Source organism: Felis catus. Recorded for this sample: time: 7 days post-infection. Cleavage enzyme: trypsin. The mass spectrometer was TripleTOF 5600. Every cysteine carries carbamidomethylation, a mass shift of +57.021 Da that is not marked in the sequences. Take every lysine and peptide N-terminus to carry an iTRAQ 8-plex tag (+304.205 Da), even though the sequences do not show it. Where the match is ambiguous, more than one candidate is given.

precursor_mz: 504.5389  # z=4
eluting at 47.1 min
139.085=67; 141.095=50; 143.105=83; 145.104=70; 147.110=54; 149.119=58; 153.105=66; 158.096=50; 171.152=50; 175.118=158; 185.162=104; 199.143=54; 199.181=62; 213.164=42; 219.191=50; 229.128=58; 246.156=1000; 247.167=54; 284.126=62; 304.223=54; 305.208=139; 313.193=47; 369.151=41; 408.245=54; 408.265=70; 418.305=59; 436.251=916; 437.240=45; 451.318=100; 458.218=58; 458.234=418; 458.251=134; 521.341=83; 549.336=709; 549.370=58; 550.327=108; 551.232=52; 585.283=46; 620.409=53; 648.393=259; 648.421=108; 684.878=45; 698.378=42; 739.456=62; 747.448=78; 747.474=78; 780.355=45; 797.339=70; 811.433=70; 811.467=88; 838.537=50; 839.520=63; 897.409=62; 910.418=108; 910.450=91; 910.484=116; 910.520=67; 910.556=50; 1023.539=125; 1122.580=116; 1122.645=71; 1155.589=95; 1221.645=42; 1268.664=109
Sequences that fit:
1) MLVVLLQANRDPDAR 0.99
Matched intensity: 55% | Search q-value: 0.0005 | Protein: Annexin (ANXA5, A0ABI7XV86) | Location: 154-168 | Measured neutral mass: 2014.126 Da
Assigned peaks: {"175.118": "y1", "246.156": "y2", "458.234": "y4", "1155.589": "y10", "1268.664": "y11", "436.251": "b1", "549.336": "b2", "648.393": "b3", "747.474": "b4", "229.128": "y2-NH3", "897.409": "y8-NH3", "521.341": "a2", "620.409": "a3", "199.143": "int VV", "284.126": "int PDA"}